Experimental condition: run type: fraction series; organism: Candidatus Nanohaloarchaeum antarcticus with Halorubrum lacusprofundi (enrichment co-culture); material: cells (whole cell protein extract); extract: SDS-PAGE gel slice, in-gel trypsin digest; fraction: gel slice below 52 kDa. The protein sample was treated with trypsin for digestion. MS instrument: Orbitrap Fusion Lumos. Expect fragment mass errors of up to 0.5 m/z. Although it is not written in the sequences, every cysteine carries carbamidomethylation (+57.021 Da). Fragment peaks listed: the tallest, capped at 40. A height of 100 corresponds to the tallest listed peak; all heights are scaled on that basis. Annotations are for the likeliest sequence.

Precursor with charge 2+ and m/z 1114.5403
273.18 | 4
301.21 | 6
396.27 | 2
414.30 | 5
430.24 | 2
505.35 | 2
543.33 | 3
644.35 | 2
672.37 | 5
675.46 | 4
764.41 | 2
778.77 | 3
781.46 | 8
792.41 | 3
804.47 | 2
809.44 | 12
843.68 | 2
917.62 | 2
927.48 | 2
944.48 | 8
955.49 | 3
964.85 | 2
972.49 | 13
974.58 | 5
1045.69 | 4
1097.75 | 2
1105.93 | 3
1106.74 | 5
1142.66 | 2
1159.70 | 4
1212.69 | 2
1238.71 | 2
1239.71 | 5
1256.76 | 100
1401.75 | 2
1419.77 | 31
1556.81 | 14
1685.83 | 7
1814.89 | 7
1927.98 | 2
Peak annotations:
505.35 y5
675.46 y7 +AV
804.47 y8 +E
917.62 y9 +L
974.58 y10 +G
1045.69 y11 +A
1159.70 y12 +N
1256.76 y13 +P
1419.77 y14 +Y
1556.81 y15 +H
1685.83 y16 +E
1814.89 y17 +E
1927.98 y18 +L
301.21 b2 +NW
414.30 b3 +L
543.33 b4 +E
672.37 b5 +E
809.44 b6 +H
972.49 b7 +Y
1142.66 y12-NH3
1238.71 y13-H2O
1239.71 y13-NH3
1401.75 y14-H2O
396.27 b3-H2O
792.41 b6-NH3
955.49 b7-NH3
273.18 a2
644.35 a5
781.46 a6
944.48 a7
Call: NWLEEHYPNAGLEAVASTAR
Reliability: confident
Alternatives: none close
Modified residues: none | Mass error: +0.1 ppm | Neutral mass: 2227.066 Da